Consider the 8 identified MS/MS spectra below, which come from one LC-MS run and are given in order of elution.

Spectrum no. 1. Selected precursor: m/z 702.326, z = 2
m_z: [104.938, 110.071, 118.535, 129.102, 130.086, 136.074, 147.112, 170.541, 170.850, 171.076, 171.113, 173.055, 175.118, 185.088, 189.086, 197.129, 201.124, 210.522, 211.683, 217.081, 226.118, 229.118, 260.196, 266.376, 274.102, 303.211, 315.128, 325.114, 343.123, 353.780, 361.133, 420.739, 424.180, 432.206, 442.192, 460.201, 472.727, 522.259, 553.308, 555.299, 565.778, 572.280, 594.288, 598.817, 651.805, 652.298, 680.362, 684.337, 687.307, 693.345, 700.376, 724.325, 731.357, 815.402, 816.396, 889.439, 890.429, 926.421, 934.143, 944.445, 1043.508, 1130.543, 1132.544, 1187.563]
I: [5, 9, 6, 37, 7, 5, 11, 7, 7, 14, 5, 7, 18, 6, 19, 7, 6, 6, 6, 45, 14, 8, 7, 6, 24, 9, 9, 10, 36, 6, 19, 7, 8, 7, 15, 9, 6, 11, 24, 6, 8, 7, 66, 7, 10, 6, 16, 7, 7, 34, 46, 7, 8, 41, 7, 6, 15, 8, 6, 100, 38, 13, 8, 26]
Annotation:
- y1 +K, 147.112
- y2 +R, 303.211
- y4 +SY, 553.308
- y5 +F, 700.376
- y6 +D, 815.402
- y7 +E, 944.445
- y7^2, 472.727
- y8 +V, 1043.508
- y8^2, 522.259
- y9 +S, 1130.543
- y9^2, 565.778
- y10 +G, 1187.563
- y10^2, 594.288
- y11^2 +D, 651.805
- b2 +TD, 217.081
- b3 +G, 274.102
- b4 +S, 361.133
- b5 +V, 460.201
- y1-H2O, 129.102
- y1-NH3, 130.086
- y7-H2O, 926.421
- b4-H2O, 343.123
- b5-H2O, 442.192
- a2, 189.086
- a5, 432.206
- int DG, 173.055
- int VE-CO, 201.124
- int VE, 229.118
- immonium Y, 136.074
Peptide call: TDGSVEDFSYRK (0.99)
Bonds covered: 10 of 11

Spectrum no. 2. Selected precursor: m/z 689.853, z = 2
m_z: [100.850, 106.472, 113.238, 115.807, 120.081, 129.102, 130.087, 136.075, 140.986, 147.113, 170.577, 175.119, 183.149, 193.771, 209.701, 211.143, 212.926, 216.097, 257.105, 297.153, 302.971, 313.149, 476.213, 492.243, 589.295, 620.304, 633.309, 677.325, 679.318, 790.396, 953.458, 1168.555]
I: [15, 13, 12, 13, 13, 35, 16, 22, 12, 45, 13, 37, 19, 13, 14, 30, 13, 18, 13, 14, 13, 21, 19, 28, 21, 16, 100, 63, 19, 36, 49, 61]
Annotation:
- y1 +K, 147.113
- y5, 492.243
- y6 +Q, 620.304
- y7 +G, 677.325
- y8 +L, 790.396
- y9 +Y, 953.458
- y11 +SQ, 1168.555
- y12^2 +P, 633.309
- b2 +LP, 211.143
- b5 +SQY, 589.295
- y1-H2O, 129.102
- y1-NH3, 130.087
- a2, 183.149
- int SQ, 216.097
- int PSQ, 313.149
- int PSQY, 476.213
- immonium Y, 136.075
Peptide call: LPSQYLGQGSNSK (0.99)
Bonds covered: 8 of 12

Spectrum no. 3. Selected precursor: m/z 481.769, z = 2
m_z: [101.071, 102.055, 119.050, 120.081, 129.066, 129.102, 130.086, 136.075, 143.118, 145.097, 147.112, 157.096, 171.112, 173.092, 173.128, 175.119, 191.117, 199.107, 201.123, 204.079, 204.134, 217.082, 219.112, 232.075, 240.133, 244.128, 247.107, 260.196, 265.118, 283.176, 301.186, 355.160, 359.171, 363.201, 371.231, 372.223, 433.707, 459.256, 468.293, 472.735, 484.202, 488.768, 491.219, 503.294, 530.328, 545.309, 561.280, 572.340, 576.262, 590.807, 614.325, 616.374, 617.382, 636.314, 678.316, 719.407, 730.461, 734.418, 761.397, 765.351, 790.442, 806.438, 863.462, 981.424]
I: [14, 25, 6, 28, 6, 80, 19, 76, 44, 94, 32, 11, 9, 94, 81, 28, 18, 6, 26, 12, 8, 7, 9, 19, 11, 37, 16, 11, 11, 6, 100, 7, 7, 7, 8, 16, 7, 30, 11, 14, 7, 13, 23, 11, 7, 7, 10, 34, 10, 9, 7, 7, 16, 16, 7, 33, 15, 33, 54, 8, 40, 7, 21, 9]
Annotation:
- y1 +K, 147.112
- y2 +G, 204.134
- y3 +P, 301.186
- y4 +A, 372.223
- y5 +S, 459.256
- y6 +I, 572.340
- y7 +F, 719.407
- y8 +A, 790.442
- b2 +TA, 173.092
- b3 +A, 244.128
- y1-H2O, 129.102
- y1-NH3, 130.086
- y3-H2O, 283.176
- a2, 145.097
- immonium F, 120.081
Peptide call: TAAFISAPGK (0.99)
Bonds covered: 8 of 9

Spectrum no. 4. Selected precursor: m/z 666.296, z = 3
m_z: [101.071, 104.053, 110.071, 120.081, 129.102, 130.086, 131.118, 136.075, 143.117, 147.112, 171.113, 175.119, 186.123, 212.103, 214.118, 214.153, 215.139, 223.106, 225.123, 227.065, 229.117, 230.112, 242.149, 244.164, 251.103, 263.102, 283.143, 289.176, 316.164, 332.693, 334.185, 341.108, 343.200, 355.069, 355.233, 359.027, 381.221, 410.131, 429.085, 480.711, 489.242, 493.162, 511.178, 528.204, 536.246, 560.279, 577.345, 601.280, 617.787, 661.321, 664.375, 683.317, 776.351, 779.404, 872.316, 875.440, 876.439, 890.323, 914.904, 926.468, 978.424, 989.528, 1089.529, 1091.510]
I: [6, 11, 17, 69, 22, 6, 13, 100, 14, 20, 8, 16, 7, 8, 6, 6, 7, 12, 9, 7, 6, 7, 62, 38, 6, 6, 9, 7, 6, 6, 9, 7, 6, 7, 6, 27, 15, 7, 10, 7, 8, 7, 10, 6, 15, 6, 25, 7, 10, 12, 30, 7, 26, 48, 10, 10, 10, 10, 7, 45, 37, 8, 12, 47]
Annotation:
- y1 +K, 147.112
- y2 +P, 244.164
- y3 +H, 381.221
- y5 +PV, 577.345
- y5^2, 289.176
- y6 +S, 664.375
- y6^2, 332.693
- y7 +D, 779.404
- y8 +F, 926.468
- y9 +Y, 1089.529
- y1-H2O, 129.102
- y1-NH3, 130.086
- b2-NH3, 227.065
- b3-NH3, 341.108
- b5-H2O, 528.204
- b9-H2O, 890.323
- a1, 101.071
- int SY-CO, 223.106
- int SY, 251.103
- int FD, 263.102
- int PVH, 334.185
- immonium M, 104.053
- immonium H, 110.071
- immonium F, 120.081
- immonium Y, 136.075
Peptide call: QDNSTMGSSYFDSPVHPK (0.90)
Bonds covered: 8 of 17

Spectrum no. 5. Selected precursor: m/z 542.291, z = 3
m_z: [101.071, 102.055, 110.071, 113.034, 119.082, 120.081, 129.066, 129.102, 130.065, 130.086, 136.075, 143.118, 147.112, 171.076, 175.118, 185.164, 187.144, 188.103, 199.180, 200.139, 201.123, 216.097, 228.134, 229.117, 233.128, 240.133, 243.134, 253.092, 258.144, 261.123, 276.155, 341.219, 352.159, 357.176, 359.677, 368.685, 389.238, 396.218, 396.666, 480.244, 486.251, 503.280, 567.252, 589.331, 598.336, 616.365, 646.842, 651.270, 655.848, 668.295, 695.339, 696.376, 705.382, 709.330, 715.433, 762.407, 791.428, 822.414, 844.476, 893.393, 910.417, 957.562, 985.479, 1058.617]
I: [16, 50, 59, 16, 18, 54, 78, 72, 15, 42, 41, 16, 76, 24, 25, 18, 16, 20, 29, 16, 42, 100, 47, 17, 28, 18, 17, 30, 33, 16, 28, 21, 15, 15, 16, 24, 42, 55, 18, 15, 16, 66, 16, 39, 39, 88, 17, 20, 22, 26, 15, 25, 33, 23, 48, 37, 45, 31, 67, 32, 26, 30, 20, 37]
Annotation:
- y1 +K, 147.112
- y2 +E, 276.155
- y3 +L, 389.238
- y4 +N, 503.280
- y5 +L, 616.365
- y6 +V, 715.433
- y7 +E, 844.476
- y8 +I, 957.562
- y9 +T, 1058.617
- y10^2 +H, 598.336
- y11^2 +D, 655.848
- y12^2 +V, 705.382
- y13^2 +N, 762.407
- b2 +TN, 216.097
- b5 +VDH, 567.252
- b6 +T, 668.295
- b8 +IE, 910.417
- y1-H2O, 129.102
- y1-NH3, 130.086
- y2-H2O, 258.144
- y4-NH3, 486.251
- y10-H2O^2, 589.331
- y11-H2O^2, 646.842
- y12-H2O^2, 696.376
- b6-NH3, 651.270
- b8-NH3, 893.393
- a2, 188.103
- int LN-CO, 200.139
- int EV-CO, 201.123
- int LN, 228.134
- int EV, 229.117
- int IE, 243.134
- int DH, 253.092
- int LNL, 341.219
- int VDH, 352.159
- int NLE, 357.176
- immonium E, 102.055
- immonium H, 110.071
Peptide call: TNVDHTIEVLNLEK (0.99)
Bonds covered: 13 of 13

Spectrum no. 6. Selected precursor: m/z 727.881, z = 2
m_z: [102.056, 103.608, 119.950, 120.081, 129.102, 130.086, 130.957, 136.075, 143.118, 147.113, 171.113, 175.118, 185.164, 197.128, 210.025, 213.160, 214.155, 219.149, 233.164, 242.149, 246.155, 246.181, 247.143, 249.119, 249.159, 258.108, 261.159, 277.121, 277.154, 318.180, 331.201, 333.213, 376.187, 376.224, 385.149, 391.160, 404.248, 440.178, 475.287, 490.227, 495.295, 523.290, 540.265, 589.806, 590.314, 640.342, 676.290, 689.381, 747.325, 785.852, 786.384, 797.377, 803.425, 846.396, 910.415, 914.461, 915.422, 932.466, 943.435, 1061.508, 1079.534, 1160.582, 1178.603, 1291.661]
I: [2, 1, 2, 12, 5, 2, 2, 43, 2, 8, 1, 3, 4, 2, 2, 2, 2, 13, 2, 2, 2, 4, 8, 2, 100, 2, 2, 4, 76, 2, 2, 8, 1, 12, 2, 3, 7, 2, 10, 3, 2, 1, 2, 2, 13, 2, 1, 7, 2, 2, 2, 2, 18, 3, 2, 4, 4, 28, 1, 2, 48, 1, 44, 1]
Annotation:
- y1 +K, 147.113
- y2 +V, 246.181
- y3 +S, 333.213
- y4 +A, 404.248
- y5 +A, 475.287
- y6 +D, 590.314
- y7 +V, 689.381
- y8 +N, 803.425
- y9 +E, 932.466
- y10 +F, 1079.534
- y11 +V, 1178.603
- y11^2, 589.806
- b2 +YI, 277.154
- b3 +V, 376.224
- b4 +F, 523.290
- y1-H2O, 129.102
- y1-NH3, 130.086
- y9-H2O, 914.461
- y11-H2O, 1160.582
- a2, 249.159
- a4, 495.295
- int IV-CO, 185.164
- int IV, 213.160
- int VF-CO, 219.149
- int VF, 247.143
- int DAA, 258.108
- int VFE, 376.187
- int FEN, 391.160
- int VFEN, 490.227
- immonium E, 102.056
- immonium F, 120.081
- immonium Y, 136.075
Peptide call: YIVFENVDAASVK (0.99)
Bonds covered: 11 of 12

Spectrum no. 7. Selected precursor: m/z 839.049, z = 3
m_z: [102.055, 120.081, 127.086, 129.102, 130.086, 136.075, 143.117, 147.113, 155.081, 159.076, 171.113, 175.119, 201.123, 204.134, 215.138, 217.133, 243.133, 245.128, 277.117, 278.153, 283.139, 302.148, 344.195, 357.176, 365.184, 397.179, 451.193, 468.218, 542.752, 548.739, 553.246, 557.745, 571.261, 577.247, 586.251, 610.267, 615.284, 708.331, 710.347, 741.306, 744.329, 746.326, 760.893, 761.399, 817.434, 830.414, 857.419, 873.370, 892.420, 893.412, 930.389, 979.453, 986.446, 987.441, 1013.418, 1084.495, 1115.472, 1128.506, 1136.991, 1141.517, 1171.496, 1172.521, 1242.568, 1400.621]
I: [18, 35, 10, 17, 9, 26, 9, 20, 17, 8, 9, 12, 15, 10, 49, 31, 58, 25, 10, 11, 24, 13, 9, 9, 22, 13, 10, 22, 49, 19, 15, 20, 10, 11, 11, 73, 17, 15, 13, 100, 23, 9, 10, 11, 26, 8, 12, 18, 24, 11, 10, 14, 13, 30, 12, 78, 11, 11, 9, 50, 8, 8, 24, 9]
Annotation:
- y1 +K, 147.113
- y2 +M, 278.153
- y3 +S, 365.184
- y5 +GM, 553.246
- y6 +G, 610.267
- y7 +M, 741.306
- y9 +FV, 987.441
- y10 +P, 1084.495
- y10^2, 542.752
- y11 +G, 1141.517
- y11^2, 571.261
- y12 +T, 1242.568
- y14 +GT, 1400.621
- y22^2, 1136.991
- b2 +LE, 243.133
- b7, 710.347
- b8 +F, 857.419
- b9 +E, 986.446
- b11 +EG, 1172.521
- y1-H2O, 129.102
- y1-NH3, 130.086
- a2, 215.138
- int PG-CO, 127.086
- int PG, 155.081
- int GT, 159.076
- int PF-CO, 217.133
- int PF, 245.128
- int FE, 277.117
- int PGQ, 283.139
- int GPF, 302.148
- int PFV, 344.195
- int TTGP, 357.176
- int PGQN, 397.179
- int PGQNA, 468.218
- int PGQNAF, 615.284
- immonium E, 102.055
- immonium F, 120.081
Peptide call: LEPGQNAFEEGTTGPFVMGGMSMK (0.99)
Bonds covered: 16 of 23

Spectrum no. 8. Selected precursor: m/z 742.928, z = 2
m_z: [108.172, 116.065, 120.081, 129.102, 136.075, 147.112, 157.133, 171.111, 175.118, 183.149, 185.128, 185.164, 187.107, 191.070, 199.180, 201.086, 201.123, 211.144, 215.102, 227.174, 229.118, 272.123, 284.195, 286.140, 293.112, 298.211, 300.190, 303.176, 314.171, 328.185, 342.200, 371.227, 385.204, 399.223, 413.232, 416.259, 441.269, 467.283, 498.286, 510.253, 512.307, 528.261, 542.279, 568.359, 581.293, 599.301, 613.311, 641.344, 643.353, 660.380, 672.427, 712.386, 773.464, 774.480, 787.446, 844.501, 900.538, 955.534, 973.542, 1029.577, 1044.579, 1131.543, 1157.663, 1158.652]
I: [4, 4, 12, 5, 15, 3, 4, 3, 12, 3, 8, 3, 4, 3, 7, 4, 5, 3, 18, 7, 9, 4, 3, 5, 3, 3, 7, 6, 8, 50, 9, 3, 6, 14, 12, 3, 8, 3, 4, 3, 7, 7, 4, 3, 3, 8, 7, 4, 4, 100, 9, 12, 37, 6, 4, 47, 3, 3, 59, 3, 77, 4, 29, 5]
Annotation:
- y1 +R, 175.118
- y2 +Q, 303.176
- y3 +I, 416.259
- y5 +PF, 660.380
- y6 +L, 773.464
- y7 +A, 844.501
- y8 +E, 973.542
- y9 +A, 1044.579
- y10 +L, 1157.663
- b2 +VD, 215.102
- b3 +I, 328.185
- b4 +L, 441.269
- b5 +A, 512.307
- b6 +E, 641.344
- b7 +A, 712.386
- y5-NH3, 643.353
- y8-H2O, 955.534
- a2, 187.107
- a3, 300.190
- int LA-CO, 157.133
- int LP-CO, 183.149
- int LA, 185.128
- int IL-CO, 199.180
- int AE, 201.086
- int DI-CO, 201.123
- int LP, 211.144
- int IL, 227.174
- int DI, 229.118
- int AEA, 272.123
- int ILA, 298.211
- int LAE, 314.171
- int DIL, 342.200
- int LAEA, 385.204
- immonium F, 120.081
Peptide call: VDILAEALPFIQR (0.99)
Bonds covered: 10 of 12

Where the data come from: Sample: Marchantia polymorpha. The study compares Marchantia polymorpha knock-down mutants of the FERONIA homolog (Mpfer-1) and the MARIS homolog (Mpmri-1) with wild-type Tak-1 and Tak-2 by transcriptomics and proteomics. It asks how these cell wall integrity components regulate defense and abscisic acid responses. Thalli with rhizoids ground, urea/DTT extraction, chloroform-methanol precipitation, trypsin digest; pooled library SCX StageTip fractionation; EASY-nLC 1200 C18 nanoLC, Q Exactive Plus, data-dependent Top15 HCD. Recorded for this sample: run type: fraction series; material: thallus with rhizoids; pooled conditions: Tak-1, Tak-2, Mpfer-1, Mpmri-1; extract: strong cation exchange fractionation; fraction: SCX fraction 7. Digested with trypsin. Instrument and fragmentation method: Q Exactive Plus, HCD.